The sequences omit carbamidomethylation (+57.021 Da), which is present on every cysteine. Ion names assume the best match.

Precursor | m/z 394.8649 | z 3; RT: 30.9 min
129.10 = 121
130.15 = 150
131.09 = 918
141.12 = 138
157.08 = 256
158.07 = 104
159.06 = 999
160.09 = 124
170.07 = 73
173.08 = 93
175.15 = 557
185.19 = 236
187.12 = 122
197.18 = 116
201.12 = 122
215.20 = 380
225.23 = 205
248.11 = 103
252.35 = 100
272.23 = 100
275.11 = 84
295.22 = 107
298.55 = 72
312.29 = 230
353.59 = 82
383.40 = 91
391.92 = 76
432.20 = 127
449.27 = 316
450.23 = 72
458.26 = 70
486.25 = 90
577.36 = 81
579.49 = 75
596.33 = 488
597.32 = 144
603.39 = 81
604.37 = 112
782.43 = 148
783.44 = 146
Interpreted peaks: 131.09 [a2], 141.12 [b2-H2O], 157.08 [y1-H2O or y2 2+], 175.15 [y1], 201.12 [b4 2+], 225.23 [y3 2+], 295.22 [y2-NH3], 298.55 [y4 2+], 312.29 [y2], 391.92 [y5 2+], 432.20 [y3-NH3], 449.27 [y3], 450.23 [y3 isotope], 596.33 [y4], 597.32 [y4 isotope], 782.43 [y5]
Hits:
#1 SAELWFHHR	confident
Mods: none
Monoisotopic mass: 1181.5730 Da
Mass error: -0.1 ppm
Explained intensity: 52%
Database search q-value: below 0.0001
Species: Mycolicibacterium smegmatis
Neutral mass: 1181.573 Da
Stretches of unproven order: S1-L4

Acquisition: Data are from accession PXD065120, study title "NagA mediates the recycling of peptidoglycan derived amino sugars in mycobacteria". Sample source (organism): Mycolicibacterium smegmatis. The sample: material: whole cells; medium: Middlebrook 7H9; time: mid-exponential phase (OD600 0.8); genotype: wild type. The proteins underwent trypsin digestion. The instrument used was Orbitrap Fusion. Low-resolution MS/MS; allow 0.5 m/z on fragment masses.